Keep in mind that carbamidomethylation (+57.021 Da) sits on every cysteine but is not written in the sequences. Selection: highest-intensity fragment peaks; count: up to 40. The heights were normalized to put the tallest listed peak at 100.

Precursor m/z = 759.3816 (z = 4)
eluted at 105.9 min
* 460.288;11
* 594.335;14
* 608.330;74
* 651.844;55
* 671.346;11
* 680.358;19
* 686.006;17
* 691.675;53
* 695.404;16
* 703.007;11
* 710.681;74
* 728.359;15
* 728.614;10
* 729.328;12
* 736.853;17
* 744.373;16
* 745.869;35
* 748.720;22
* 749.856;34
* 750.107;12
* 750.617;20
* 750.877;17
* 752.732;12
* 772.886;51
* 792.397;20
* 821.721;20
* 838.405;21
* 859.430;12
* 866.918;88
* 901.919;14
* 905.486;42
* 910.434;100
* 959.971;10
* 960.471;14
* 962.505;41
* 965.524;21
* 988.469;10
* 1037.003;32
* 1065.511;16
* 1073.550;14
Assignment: GDNVGHVIIGPGVSGMGTTHWNQM[+15.9949]LATLR
Chance of being right: 90%
Modified residues: oxidation on M24; Chemical formula: C130H208N40O40S2; Precursor error: +2.0 ppm; Bonds covered: 12 of 28; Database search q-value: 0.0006; Protein match: Synaptotagmin-12 (Syt12, Q920N7); Measured neutral mass: 3033.497 Da; Order taken from the database: G1-I8, T18-W21, N22-L25, A26-R29
Ion assignments:
- y4, 460.288
- b13++, 608.330
- b14++, 651.844
- b15-H2O++, 671.346
- b15++, 680.358
- b21+++, 691.675
- y20+++, 710.681
- y12++, 744.373
- b16++, 745.869
- y13++, 772.886
- b8, 792.397
- y14++, 838.405
- y15++, 866.918
- y16-NH3++, 901.919
- b9, 905.486
- y16++, 910.434
- y17++, 959.971
- y17++ isotope, 960.471
- b10, 962.505
- y18++, 988.469
- b21++, 1037.003
- y20++, 1065.511

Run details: The material is from Mus musculus. Conditions of this sample: run type: fraction series; strain: C57BL/6; material: cerebellum; extract: synaptosome fraction; treatment: DSSO cross-linking; fraction: SCX fraction 17. Protease for the digest: trypsin. Mass spectrometer LTQ Orbitrap Elite, fragmentation CID.